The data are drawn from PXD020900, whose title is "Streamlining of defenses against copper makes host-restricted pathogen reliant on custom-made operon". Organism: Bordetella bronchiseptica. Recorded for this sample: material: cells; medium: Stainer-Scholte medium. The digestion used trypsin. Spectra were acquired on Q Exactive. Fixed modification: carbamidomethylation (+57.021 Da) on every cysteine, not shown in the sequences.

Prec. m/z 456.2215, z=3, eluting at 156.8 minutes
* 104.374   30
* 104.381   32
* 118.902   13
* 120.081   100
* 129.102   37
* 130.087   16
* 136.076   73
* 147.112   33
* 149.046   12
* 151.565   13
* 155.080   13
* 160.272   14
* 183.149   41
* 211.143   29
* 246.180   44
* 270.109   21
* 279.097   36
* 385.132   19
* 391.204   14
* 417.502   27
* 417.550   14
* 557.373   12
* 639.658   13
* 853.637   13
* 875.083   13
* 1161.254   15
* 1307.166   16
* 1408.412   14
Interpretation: YDFPGDDTPIVK
Conf.: 0.90
Chemical formula: C63H91N13O21 | Theoretical neutral mass: 1365.6452 Da | Intensity explained: 63% | Organism: Bordetella bronchiseptica | Observed mass: 1365.643 Da
Labelled peaks: 147.112 y1; 246.180 y2; 557.373 y5; 279.097 b2; 129.102 y1-18; 130.087 y1-17; 155.080 internal PG; 183.149 internal PI-28; 211.143 internal PI; 270.109 internal PGD; 120.081 imm F; 136.076 imm Y